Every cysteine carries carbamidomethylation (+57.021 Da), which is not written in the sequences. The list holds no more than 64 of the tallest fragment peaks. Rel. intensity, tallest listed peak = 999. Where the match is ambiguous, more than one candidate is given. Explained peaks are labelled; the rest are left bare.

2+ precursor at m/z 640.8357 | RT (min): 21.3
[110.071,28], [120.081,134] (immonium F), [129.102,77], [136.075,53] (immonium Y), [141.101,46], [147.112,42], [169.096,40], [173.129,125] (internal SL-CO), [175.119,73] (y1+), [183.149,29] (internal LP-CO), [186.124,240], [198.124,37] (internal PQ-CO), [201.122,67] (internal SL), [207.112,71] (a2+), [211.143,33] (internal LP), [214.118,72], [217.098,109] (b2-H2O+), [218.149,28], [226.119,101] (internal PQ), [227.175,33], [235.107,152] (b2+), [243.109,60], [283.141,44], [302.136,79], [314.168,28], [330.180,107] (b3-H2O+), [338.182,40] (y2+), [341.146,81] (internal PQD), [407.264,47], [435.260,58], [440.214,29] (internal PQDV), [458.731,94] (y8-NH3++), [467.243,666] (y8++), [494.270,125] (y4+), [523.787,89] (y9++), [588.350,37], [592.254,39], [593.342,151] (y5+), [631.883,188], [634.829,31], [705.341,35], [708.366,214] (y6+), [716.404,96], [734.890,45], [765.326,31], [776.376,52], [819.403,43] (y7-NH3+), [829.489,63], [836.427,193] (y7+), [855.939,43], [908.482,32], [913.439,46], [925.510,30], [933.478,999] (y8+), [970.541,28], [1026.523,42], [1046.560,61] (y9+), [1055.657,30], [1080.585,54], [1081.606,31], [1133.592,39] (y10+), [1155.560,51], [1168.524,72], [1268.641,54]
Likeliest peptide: FSLPQDVGVYR
Confidence: 0.99
Modifications: none; Calculated mass: 1279.6561 Da; Explained intensity: 66%; Backbone bonds with an ion: 9 of 10; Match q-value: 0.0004; From protein: Uncharacterized protein SPEM3 (SPEM3, A0A1B0GUW6); Location: 951-961; Measured neutral mass: 1279.657 Da

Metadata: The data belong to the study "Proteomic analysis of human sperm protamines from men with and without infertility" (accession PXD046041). Biological source: Homo sapiens. Proteins were cut into peptides with trypsin. Source instrument: Orbitrap Fusion Lumos.